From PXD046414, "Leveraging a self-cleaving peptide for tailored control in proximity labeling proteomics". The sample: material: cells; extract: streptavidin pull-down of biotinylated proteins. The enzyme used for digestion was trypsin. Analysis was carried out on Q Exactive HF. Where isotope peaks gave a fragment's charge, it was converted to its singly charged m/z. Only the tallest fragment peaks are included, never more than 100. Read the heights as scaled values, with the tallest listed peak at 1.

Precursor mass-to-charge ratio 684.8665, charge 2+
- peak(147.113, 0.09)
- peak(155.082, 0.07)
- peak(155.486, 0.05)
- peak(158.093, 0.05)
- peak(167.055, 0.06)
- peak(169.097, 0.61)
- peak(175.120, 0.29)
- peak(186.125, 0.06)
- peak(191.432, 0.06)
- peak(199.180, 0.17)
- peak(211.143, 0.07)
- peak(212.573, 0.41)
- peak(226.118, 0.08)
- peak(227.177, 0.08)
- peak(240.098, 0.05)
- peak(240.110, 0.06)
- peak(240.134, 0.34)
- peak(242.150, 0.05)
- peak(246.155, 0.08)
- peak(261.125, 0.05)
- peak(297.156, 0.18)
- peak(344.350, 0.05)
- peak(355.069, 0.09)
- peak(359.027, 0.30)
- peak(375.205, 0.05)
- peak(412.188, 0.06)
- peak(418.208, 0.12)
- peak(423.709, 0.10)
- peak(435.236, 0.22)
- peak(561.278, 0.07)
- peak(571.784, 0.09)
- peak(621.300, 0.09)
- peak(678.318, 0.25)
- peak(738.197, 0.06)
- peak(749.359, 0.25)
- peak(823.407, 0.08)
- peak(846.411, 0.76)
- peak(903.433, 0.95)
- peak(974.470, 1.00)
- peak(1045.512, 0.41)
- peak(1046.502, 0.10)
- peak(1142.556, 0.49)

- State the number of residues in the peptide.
  Residue count: 14.

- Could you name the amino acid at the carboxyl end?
  Arginine (R)

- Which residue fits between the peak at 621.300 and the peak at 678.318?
  Gap 57.018: glycine (G), residue mass 57.021.

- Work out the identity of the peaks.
  y1 +R at 175.120; y3 +PY at 435.236; y5 +GE at 621.300; y6 +G at 678.318; y7 +A at 749.359; y8 +P at 846.411; y8++ at 423.709; y9 +G at 903.433; y10 +A at 974.470; y11 +A at 1045.512; y12 +P at 1142.556; y12++ at 571.784; b2 +LL at 227.177; y1-NH3 at 158.093; y3-NH3 at 418.208; a2 at 199.180; GP internal at 155.082; PA internal at 169.097; LP internal at 211.143; AGP internal at 226.118; PAA internal at 240.134; PY internal at 261.125; PAAG internal at 297.156

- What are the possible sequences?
  LLPAAGPAGGEPYR (very strong, 99%)

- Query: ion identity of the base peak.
  Ion y10 is the peak at m/z 974.470: the last 10 residues (AGPAGGEPYR), charge 1+.

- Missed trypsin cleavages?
  None were missed.